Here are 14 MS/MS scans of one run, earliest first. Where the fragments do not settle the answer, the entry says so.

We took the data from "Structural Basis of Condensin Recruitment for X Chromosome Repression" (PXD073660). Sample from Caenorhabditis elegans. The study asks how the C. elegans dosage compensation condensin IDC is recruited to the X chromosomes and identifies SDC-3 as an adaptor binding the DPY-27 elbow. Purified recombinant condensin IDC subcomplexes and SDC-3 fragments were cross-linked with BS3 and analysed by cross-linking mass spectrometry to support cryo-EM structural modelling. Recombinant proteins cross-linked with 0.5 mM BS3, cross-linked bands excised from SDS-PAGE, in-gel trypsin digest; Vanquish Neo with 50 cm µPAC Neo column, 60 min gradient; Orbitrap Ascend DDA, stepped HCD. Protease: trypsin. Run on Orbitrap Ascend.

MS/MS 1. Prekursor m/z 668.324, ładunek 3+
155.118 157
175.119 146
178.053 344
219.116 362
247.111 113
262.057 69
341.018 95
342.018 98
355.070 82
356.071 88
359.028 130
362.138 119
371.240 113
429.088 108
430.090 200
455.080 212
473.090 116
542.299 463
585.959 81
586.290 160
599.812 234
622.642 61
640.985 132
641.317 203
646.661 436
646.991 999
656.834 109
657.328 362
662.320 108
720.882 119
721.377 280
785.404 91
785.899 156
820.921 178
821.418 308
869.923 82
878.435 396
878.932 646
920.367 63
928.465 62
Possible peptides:
1. M(ox)VDAEKN(deam)DANIREEPVR [probable]
Monoisotopic mass: 2001.9426 Da
Explained intensity: 58%
Organism: Caenorhabditis elegans
Precursor neutral mass: 2001.950 Da
Peak assignments:
175.119 → y1
219.116 → a2
247.111 → b2
362.138 → b3
371.240 → y3
542.299 → y9(2+)
586.290 → y15(3+)
599.812 → y10(2+)
646.991 → precursor-CH4SO(3+)
657.328 → y11(2+)
662.320 → precursor-H2O(3+)
721.377 → y12(2+)
785.899 → y13(2+)
821.418 → y14(2+)
869.923 → y15-H2O(2+)
878.932 → y15(2+)
920.367 → b8
928.465 → y16(2+)

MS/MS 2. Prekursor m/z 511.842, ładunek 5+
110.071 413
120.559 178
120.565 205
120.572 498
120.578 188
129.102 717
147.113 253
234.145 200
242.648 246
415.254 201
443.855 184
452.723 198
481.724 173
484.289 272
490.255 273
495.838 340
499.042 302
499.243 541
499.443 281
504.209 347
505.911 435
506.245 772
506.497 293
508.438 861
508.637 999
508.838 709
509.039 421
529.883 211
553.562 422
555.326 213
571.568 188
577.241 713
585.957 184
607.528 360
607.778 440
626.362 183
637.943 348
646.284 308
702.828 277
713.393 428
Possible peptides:
1. KM(ox)EESRDDQH(cam)EEAALSAAHLSK [outside chance]
2. KM(ox)EESRDDQHE(cam)EAALSAAHLSK [outside chance]
3. KM(ox)EESRDDQHEE(cam)AALSAAHLSK [outside chance]
Positional isomers that this scan does not fully resolve.
Precursor neutral mass: 2554.174 Da
Peak assignments (first sequence):
110.071 → imm H
129.102 → y1-H2O
147.113 → y1
234.145 → y2
242.648 → y4(2+)
443.855 → b10(3+)
484.289 → y4
499.042 → precursor-CH4SO(5+)
499.243 → precursor-CH4SO(5+) isotope
499.443 → precursor-CH4SO(5+) 2nd isotope
504.209 → b8(2+)
508.438 → precursor-NH3(5+)
508.637 → precursor-NH3(5+) isotope
508.838 → precursor-NH3(5+) 2nd isotope
509.039 → precursor-NH3(5+) 3rd isotope
529.883 → b12(3+)
553.562 → b13(3+)
555.326 → y5
577.241 → b14(3+)
626.362 → y6
713.393 → y7

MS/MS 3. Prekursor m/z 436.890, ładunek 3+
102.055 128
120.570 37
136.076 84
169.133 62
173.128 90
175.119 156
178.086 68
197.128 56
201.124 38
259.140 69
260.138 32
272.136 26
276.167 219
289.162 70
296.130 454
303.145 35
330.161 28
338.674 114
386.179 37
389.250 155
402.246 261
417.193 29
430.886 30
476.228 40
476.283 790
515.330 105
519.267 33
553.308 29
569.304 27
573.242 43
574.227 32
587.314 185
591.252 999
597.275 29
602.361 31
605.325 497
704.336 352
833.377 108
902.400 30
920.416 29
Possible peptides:
1. (ac)-YRNDLESLTR [probable]
Monoisotopic mass: 1307.6470 Da
Explained intensity: 83%
Organism: Caenorhabditis elegans
Precursor neutral mass: 1307.648 Da
Peak assignments:
102.055 → imm E
136.076 → imm Y
173.128 → internal SL-CO
175.119 → y1
178.086 → a1
201.124 → internal SL
259.140 → y2-NH3
276.167 → y2
296.130 → b4(2+)
386.179 → internal RND
389.250 → y3
417.193 → b6(2+)
430.886 → precursor-H2O(3+)
476.228 → b3
476.283 → y4
573.242 → b4-H2O
574.227 → b4-NH3
587.314 → y5-H2O
591.252 → b4
605.325 → y5
704.336 → b5
833.377 → b6
902.400 → b7-H2O
920.416 → b7

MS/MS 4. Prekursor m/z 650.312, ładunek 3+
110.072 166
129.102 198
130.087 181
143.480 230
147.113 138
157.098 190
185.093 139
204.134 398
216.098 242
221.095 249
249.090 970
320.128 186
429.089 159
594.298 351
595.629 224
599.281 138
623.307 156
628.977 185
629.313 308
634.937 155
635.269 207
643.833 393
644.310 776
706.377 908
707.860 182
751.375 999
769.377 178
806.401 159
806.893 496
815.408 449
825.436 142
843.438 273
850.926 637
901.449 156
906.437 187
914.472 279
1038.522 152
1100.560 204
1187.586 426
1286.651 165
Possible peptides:
1. M(ox)TAQSQVSWAHPE(cam)YIK [favoured]
Precursor neutral mass: 1947.914 Da
Peak assignments:
110.072 → imm H
129.102 → y1-H2O
130.087 → y1-NH3
147.113 → y1
185.093 → b2-CH4SO
216.098 → internal QS
221.095 → a2
249.090 → b2
320.128 → b3
594.298 → y9(2+)
599.281 → b6-CH4SO
628.977 → precursor-CH4SO(3+)
629.313 → precursor-CH4SO(3+) isotope
643.833 → y10(2+)
644.310 → precursor-H2O(3+)
706.377 → y5
707.860 → y11(2+)
751.375 → y12(2+)
806.401 → y13-H2O(2+)
806.893 → y13-NH3(2+)
815.408 → y13(2+)
843.438 → y6
850.926 → y14(2+)
901.449 → y15(2+)
914.472 → y7
1100.560 → y8
1187.586 → y9
1286.651 → y10

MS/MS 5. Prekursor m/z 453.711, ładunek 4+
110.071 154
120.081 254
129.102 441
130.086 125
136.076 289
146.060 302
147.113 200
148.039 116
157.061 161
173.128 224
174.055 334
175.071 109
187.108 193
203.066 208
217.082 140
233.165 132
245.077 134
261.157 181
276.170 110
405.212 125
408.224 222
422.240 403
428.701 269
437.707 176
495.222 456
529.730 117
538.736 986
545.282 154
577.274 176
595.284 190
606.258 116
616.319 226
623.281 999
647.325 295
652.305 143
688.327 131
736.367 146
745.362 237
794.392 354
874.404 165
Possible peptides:
1. KFEW(diox)LSDEEAHFNK [probable]
Monoisotopic mass: 1810.8162 Da
Explained intensity: 67%
Organism: Caenorhabditis elegans
Precursor neutral mass: 1810.815 Da
Peak assignments:
110.071 → imm H
120.081 → imm F
129.102 → y1-H2O
130.086 → y1-NH3
147.113 → y1
175.071 → internal SD-CO
203.066 → internal SD
217.082 → internal DE-CO
245.077 → internal DE
261.157 → y2
276.170 → b2
405.212 → b3
408.224 → y3
428.701 → y7-H2O(2+)
437.707 → y7(2+)
495.222 → y8(2+)
529.730 → y9-H2O(2+)
538.736 → y9(2+)
545.282 → y4
595.284 → y10(2+)
606.258 → b4-NH3
616.319 → y5
623.281 → b4
736.367 → b5
745.362 → y6
874.404 → y7

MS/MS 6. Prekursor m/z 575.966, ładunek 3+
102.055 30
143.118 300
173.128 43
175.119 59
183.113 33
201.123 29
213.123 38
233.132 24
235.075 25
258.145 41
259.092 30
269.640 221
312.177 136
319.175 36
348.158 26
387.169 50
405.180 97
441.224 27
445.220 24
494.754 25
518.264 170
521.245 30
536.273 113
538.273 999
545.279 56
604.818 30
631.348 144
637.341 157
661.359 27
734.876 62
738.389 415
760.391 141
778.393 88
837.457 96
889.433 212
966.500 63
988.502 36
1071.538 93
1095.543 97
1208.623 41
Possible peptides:
1. (cam)-LSM(ox)IIEEVTVPEHR [probable]
Monoisotopic mass: 1724.8767 Da
Explained intensity: 94%
Organism: Caenorhabditis elegans
Precursor neutral mass: 1724.876 Da
Peak assignments:
102.055 → imm E
143.118 → a1
173.128 → internal VT-CO
175.119 → y1
183.113 → internal VT-H2O
201.123 → internal VT
235.075 → internal SM(ox)
258.145 → b2
259.092 → internal EE
269.640 → y4(2+)
312.177 → y2
319.175 → y5(2+)
348.158 → internal SM(ox)I
387.169 → b3-H2O
405.180 → b3
441.224 → y3
518.264 → b4
521.245 → y4-NH3
538.273 → y4
604.818 → y10(2+)
631.348 → b5
637.341 → y5
661.359 → y11(2+)
734.876 → y12(2+)
738.389 → y6
760.391 → b6
778.393 → y13(2+)
837.457 → y7
889.433 → b7
966.500 → y8
988.502 → b8
1071.538 → b9-H2O
1095.543 → y9
1208.623 → y10

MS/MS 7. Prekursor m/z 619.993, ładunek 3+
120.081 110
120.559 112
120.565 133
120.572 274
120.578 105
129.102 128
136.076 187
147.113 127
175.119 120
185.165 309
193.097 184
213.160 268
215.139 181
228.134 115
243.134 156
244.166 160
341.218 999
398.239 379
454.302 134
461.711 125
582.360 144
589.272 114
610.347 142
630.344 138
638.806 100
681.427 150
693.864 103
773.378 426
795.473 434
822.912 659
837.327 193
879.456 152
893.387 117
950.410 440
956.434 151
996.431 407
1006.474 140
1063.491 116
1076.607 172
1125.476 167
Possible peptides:
1. YDEK(cam)EDLLNVQIPPK [outside chance]
2. (cam)-YDEKEDLLNVQIPPK [outside chance]
3. YD(cam)EKEDLLNVQIPPK [outside chance]
4. YDEKED(cam)LLNVQIPPK [outside chance]
Positional isomers that this scan does not fully resolve.
Precursor neutral mass: 1856.957 Da
Peak assignments (first sequence):
129.102 → y1-H2O
136.076 → imm Y
147.113 → y1
228.134 → internal LN
244.166 → y2
341.218 → y3
398.239 → y7(2+)
454.302 → y4
582.360 → y5
589.272 → b9(2+)
638.806 → b10(2+)
681.427 → y6
795.473 → y7
837.327 → b6
950.410 → b7
1063.491 → b8

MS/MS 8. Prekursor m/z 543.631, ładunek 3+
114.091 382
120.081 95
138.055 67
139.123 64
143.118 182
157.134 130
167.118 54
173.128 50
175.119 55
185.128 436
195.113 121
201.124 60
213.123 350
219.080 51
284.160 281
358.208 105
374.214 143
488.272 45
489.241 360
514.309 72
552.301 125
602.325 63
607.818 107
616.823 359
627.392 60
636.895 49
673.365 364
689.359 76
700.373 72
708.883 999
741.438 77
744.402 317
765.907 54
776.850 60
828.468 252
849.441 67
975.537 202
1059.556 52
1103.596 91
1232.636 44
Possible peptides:
1. (ac)-VAALEQFSNLRPNK [favoured]
Precursor neutral mass: 1627.871 Da
Peak assignments:
114.091 → a1
120.081 → imm F
185.128 → a2
195.113 → b2-H2O
213.123 → b2
284.160 → b3
358.208 → y3
488.272 → y8(2+)
514.309 → y4
552.301 → y9(2+)
607.818 → y10-H2O(2+)
616.823 → y10(2+)
627.392 → y5
673.365 → y11(2+)
700.373 → y12-NH3(2+)
708.883 → y12(2+)
741.438 → y6
744.402 → y13(2+)
828.468 → y7
975.537 → y8
1103.596 → y9
1232.636 → y10

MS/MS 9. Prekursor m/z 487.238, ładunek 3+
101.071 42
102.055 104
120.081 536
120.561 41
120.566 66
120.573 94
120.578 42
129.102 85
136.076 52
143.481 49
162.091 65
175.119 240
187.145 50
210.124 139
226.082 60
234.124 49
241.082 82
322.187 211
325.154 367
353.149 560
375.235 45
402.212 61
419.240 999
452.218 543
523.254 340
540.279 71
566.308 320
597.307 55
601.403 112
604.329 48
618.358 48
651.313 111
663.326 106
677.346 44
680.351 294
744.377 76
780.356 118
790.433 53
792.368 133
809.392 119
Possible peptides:
1. (+26)-YYVAQENFPFR [probable]
Monoisotopic mass: 1458.6932 Da
Explained intensity: 82%
Organism: Caenorhabditis elegans
Precursor neutral mass: 1458.692 Da
Peak assignments:
101.071 → imm Q
102.055 → imm E
120.081 → imm F
136.076 → imm Y
162.091 → a1
175.119 → y1
210.124 → y3(2+)
322.187 → y2
325.154 → a2
353.149 → b2
402.212 → y3-NH3
419.240 → y3
452.218 → b3
523.254 → b4
566.308 → y4
651.313 → b5
663.326 → y5-NH3
680.351 → y5
780.356 → b6
792.368 → y6-NH3
809.392 → y6

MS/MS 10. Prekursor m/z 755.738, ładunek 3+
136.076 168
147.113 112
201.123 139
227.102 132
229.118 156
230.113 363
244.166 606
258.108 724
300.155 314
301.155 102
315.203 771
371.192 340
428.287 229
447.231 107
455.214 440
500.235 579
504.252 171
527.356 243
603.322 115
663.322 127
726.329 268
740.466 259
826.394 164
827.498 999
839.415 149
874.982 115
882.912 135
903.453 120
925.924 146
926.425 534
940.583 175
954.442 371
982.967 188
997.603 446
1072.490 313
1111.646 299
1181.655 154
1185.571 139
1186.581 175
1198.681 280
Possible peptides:
1. (cam)-AEIEPEIDLSNGLSNVVIAPK [uncertain]
2. AE(cam)IEPEIDLSNGLSNVVIAPK [outside chance]
Positional isomers that this scan does not fully resolve.
Precursor neutral mass: 2264.192 Da
Peak assignments (first sequence):
147.113 → y1
201.123 → internal LS
227.102 → internal EP
229.118 → internal ID
230.113 → a2
244.166 → y2
258.108 → b2
315.203 → y3
371.192 → b3
428.287 → y4
455.214 → internal PEID
500.235 → b4
527.356 → y5
726.329 → b6
740.466 → y7
827.498 → y8
839.415 → b7
874.982 → y17-NH3(2+)
940.583 → y9
954.442 → b8
997.603 → y10
1111.646 → y11
1181.655 → y12-NH3
1198.681 → y12

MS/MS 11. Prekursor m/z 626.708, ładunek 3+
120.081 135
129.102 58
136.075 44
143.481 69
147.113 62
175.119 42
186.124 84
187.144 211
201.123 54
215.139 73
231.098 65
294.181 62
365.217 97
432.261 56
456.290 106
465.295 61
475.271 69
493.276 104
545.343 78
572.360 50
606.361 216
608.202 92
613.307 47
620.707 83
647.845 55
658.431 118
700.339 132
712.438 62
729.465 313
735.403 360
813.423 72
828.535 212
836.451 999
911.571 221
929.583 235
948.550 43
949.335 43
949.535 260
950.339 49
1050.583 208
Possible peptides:
1. VFK(cam)LIAVTITEIQAFK [uncertain]
2. (cam)-VFKLIAVTITEIQAFK [outside chance]
Positional isomers that this scan does not fully resolve.
Precursor neutral mass: 1877.102 Da
Peak assignments (first sequence):
120.081 → imm F
129.102 → y1-H2O
147.113 → y1
187.144 → internal TI-CO
201.123 → internal VT
215.139 → internal TI
231.098 → internal TE
294.181 → y2
365.217 → y3
432.261 → b3
456.290 → b8-H2O(2+)
465.295 → b8(2+)
475.271 → y8(2+)
493.276 → y4
545.343 → b4
572.360 → b10(2+)
606.361 → y5
620.707 → precursor-H2O(3+)
658.431 → b5
712.438 → b6-NH3
729.465 → b6
735.403 → y6
828.535 → b7
836.451 → y7
911.571 → b8-H2O
929.583 → b8
949.535 → y8
1050.583 → y9

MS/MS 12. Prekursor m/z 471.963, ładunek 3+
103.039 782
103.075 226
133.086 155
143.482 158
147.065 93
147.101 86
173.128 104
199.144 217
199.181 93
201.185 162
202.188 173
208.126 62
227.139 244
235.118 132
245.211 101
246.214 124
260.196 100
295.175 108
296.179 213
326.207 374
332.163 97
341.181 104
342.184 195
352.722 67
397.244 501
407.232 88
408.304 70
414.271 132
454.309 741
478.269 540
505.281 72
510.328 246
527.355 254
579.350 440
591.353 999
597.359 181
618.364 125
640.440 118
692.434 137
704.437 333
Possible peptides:
1. (+26)-SLVALSLILAM(ox)LK [probable]
Monoisotopic mass: 1412.8677 Da
Explained intensity: 58%
Organism: Caenorhabditis elegans
Precursor neutral mass: 1412.867 Da
Peak assignments:
199.144 → a2
227.139 → b2
260.196 → y2
296.179 → y5(2+)
326.207 → b3
332.163 → internal LAM(ox)
352.722 → y6(2+)
397.244 → b4
407.232 → y3
414.271 → y4-CH4SO
478.269 → y4
510.328 → b5
527.355 → y5-CH4SO
579.350 → b6-H2O
591.353 → y5
597.359 → b6
640.440 → y6-CH4SO
692.434 → b7-H2O
704.437 → y6

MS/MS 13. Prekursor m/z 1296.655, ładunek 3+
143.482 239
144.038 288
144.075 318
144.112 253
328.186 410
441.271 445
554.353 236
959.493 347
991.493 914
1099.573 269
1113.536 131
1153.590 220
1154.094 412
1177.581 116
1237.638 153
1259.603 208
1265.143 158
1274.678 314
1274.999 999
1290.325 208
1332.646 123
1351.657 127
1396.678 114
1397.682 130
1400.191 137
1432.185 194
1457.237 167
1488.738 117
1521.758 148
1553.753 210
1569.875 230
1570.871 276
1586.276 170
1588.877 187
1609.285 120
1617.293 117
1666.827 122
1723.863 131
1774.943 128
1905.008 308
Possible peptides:
1. VIDLIVQELAQFYKEDPNALFTLFNDRIEEM(ox)R via the M+2 peak [probable]
Monoisotopic mass: 3884.9659 Da
Explained intensity: 44%
Organism: Caenorhabditis elegans
Precursor neutral mass: 3886.943 Da (M+2 peak)
Peak assignments:
328.186 → b3
441.271 → b4
554.353 → b5
959.493 → y16-CH4SO(2+)
991.493 → y16(2+)
1113.536 → y18(2+)
1177.581 → y19(2+)
1274.678 → b22(2+)
1290.325 → precursor-NH3(3+)
1332.646 → y21(2+)
1396.678 → y22(2+)
1400.191 → y23-CH4SO(2+)
1432.185 → y23(2+)
1488.738 → y24(2+)
1617.293 → y26(2+)
1666.827 → y27(2+)
1905.008 → b16

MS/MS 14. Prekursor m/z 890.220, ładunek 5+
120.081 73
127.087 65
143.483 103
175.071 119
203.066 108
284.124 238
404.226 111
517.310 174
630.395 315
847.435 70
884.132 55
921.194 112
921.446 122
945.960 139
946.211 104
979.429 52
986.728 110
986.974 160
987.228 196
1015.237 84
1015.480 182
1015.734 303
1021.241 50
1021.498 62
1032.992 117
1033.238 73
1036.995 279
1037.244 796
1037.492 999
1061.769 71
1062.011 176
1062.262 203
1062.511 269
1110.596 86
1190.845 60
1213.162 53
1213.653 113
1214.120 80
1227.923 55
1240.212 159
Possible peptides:
1. DSVSDYVADYFEKNESGEDHSVDVELVHAVSM(ox)FVILTQR via the M+1 peak [uncertain]
Precursor neutral mass: 4446.064 Da (M+1 peak)
Peak assignments:
120.081 → imm F
175.071 → a2
203.066 → b2
284.124 → b3-H2O
404.226 → y3
517.310 → y4
630.395 → y5
847.435 → y22(3+)
1110.596 → y9
1190.845 → b32(3+)